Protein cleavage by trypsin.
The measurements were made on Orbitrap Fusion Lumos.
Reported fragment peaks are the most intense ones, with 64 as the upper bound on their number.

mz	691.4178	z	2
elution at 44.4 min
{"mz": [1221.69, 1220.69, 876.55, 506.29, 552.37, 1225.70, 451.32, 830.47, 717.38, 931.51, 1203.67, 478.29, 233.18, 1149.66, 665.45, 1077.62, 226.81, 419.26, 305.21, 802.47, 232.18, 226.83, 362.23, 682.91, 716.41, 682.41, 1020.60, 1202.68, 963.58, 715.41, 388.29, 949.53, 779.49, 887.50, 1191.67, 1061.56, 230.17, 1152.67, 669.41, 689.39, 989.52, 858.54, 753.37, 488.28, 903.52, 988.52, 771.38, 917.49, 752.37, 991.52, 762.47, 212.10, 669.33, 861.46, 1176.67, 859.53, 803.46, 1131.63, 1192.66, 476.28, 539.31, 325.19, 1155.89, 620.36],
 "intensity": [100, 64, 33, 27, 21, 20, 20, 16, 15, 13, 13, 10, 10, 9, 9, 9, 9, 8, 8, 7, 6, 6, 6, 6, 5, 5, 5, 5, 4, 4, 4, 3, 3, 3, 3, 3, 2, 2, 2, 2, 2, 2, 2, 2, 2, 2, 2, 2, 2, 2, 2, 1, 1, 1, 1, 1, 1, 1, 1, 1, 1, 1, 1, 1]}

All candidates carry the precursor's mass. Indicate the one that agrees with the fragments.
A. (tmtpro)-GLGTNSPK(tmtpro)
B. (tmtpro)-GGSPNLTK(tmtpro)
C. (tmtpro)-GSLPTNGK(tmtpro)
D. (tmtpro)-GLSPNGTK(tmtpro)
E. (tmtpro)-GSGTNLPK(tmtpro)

Option B, (tmtpro)-GGSPNLTK(tmtpro).

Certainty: 99%
Peak assignments: 451.32 [y1]; 552.37 [y2]; 665.45 [y3]; 779.49 [y4]; 876.55 [y5]; 963.58 [y6]; 1020.60 [y7]; 362.23 [b1]; 419.26 [b2]; 506.29 [b3]; 717.38 [b5]; 830.47 [b6]; 931.51 [b7]; 762.47 [y4-NH3]; 858.54 [y5-H2O]; 859.53 [y5-NH3]; 488.28 [b3-H2O]; 478.29 [a3]; 689.39 [a5]; 802.47 [a6]; 903.52 [a7]; 682.41 [precursor-H2O 2+]; 682.91 [precursor-NH3 2+]; 325.19 [int PNL]; 305.21 [cleaved tag]